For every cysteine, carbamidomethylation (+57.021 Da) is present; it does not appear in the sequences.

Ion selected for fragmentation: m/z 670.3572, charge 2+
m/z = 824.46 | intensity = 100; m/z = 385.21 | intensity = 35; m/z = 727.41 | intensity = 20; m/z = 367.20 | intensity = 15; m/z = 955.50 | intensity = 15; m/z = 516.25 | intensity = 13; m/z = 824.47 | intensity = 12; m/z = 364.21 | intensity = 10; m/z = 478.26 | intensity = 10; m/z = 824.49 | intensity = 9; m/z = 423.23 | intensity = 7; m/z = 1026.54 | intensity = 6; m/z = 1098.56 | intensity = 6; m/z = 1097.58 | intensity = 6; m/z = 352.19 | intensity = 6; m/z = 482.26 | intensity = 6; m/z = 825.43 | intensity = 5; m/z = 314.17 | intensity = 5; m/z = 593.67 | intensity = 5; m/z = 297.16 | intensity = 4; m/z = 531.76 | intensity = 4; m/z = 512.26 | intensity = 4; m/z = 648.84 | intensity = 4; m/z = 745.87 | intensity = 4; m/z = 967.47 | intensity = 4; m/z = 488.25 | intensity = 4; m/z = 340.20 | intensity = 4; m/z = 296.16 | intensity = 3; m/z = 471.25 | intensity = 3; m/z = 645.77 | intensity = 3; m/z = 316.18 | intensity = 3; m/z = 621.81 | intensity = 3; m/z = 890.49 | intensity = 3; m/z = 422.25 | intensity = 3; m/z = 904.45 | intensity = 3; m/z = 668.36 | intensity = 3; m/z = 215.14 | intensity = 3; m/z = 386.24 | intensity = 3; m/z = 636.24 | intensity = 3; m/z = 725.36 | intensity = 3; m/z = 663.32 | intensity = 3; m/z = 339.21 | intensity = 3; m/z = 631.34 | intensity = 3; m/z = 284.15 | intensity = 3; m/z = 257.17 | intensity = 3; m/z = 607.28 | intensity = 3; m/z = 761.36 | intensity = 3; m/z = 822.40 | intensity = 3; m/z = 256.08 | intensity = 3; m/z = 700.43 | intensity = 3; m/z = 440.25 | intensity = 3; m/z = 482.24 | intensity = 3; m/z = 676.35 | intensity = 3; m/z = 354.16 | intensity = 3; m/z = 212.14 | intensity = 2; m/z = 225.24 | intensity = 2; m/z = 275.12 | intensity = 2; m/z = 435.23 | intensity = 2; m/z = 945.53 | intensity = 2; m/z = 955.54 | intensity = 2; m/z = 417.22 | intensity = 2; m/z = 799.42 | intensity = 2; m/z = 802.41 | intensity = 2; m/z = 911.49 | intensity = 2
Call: EIAAMPPQVEVR
Estimated confidence: 0.90
Lower-ranked matches: none
Mass error: +2.4 ppm | Matched intensity: 57% | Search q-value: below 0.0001 | Taxon: Brucella abortus | Stretches of unproven order: E1-I2, P7-R12
Fragment annotation:
a2 215.14
y2-NH3 257.17
b3-H2O 296.16
b3 314.17
y6++ 364.21
b4-H2O 367.20
b4 385.21
y8++ 478.26
b5 516.25
y6 727.41
y7 824.46
y8 955.50
y9 1026.54
y10 1097.58

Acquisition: The material is from Brucella abortus. Protease: trypsin. The experiment used timsTOF Pro as its mass spectrometer.